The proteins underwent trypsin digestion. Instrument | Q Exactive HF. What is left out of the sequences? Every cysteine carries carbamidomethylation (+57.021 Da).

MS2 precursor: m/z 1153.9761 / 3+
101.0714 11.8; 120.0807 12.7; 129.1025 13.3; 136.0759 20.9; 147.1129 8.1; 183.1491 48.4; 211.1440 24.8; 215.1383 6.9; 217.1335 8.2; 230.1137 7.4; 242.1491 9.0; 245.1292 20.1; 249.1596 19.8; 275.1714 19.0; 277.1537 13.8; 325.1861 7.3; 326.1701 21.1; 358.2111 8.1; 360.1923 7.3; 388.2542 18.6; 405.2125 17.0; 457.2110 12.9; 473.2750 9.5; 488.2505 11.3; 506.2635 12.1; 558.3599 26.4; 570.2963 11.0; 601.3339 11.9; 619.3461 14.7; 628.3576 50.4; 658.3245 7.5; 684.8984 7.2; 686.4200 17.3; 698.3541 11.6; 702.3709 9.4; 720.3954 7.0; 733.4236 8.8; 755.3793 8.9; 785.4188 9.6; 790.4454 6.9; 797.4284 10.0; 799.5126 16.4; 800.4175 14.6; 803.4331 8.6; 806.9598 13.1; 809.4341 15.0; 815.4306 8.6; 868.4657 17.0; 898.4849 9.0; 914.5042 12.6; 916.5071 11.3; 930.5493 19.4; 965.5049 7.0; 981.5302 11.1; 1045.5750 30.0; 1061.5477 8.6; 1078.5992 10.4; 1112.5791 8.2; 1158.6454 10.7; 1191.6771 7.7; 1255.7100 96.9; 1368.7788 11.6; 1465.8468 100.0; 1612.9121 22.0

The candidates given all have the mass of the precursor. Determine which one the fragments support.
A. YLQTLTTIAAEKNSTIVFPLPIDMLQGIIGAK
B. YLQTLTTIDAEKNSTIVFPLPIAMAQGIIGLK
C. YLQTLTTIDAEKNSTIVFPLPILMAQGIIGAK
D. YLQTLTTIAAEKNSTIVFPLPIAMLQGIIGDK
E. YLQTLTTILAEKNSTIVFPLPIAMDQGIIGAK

Option A: YLQTLTTIAAEKNSTIVFPLPIDMLQGIIGAK.

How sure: 99%
What each peak is: 101.0714 = imm Q; 120.0807 = imm F; 129.1025 = y1-H2O; 136.0759 = imm Y; 147.1129 = y1; 183.1491 = internal PL-CO; 211.1440 = internal PL; 215.1383 = internal TL; 217.1335 = internal FP-CO; 230.1137 = internal QT; 242.1491 = internal LQ; 245.1292 = internal FP; 249.1596 = a2; 275.1714 = y3; 277.1537 = b2; 326.1701 = internal PID; 358.2111 = internal FPL; 388.2542 = y4; 405.2125 = b3; 457.2110 = internal PIDM; 488.2505 = b4-H2O; 506.2635 = b4; 558.3599 = y6; 570.2963 = internal PIDML; 601.3339 = b5-H2O; 619.3461 = b5; 628.3576 = y12(2+); 684.8984 = y13(2+); 686.4200 = y7; 698.3541 = internal PIDMLQ; 720.3954 = b6; 733.4236 = y14(2+); 799.5126 = y8; 803.4331 = b7-H2O; 806.9598 = y15(2+); 809.4341 = b15-H2O(2+); 916.5071 = b8-H2O; 930.5493 = y9; 1045.5750 = y10; 1158.6454 = y11; 1255.7100 = y12; 1368.7788 = y13; 1465.8468 = y14; 1612.9121 = y15